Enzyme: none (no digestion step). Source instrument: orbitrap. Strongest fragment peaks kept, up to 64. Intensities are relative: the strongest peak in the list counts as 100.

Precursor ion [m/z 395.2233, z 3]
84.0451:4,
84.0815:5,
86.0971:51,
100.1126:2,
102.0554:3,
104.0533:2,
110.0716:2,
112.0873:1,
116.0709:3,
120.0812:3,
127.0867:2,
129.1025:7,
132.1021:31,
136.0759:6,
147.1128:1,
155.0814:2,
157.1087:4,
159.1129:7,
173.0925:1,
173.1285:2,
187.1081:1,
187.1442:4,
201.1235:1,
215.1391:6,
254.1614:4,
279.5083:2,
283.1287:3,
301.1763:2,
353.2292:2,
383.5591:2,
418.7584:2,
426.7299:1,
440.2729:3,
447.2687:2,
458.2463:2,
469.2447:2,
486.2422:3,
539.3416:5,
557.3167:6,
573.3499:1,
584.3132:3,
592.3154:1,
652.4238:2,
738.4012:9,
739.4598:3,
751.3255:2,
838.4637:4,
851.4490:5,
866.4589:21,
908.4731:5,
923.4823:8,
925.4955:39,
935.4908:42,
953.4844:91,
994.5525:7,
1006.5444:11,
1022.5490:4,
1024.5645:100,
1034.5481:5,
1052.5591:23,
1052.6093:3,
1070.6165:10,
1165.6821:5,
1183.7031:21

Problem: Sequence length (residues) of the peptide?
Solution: The peptide has 10 residues.

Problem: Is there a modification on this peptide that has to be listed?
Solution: None.

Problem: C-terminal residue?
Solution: The residue is leucine or isoleucine (L/I).

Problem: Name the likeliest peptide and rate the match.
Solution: RPVDNRQSVL
Estimated confidence: confident, 99%
Next best: n/a

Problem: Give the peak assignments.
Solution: 84.0451 = imm Q-NH3, 86.0971 = imm L/I, 112.0873 = imm R-NH3, 132.1021 = y1, 159.1129 = internal SV-CO, 187.1081 = internal SV, 254.1614 = b2, 353.2292 = b3, 486.2422 = internal NRQS, 738.4012 = b6, 838.4637 = a7, 866.4589 = b7, 925.4955 = a8, 953.4844 = b8, 1024.5645 = a9, 1034.5481 = b9-H2O, 1052.5591 = b9

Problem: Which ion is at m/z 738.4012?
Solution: You are looking at b6 at m/z 738.4012, which corresponds to the first 6 residues (RPVDNR), charge 1+.

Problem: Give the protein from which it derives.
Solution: Exosome RNA helicase MTR4 (MTREX, P42285), residues 751 to 760.

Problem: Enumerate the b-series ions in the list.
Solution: b2, b3, b6, b7, b8 and b9.

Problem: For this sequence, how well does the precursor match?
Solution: A theoretical m/z of 395.2229 puts the error at +1.0 ppm.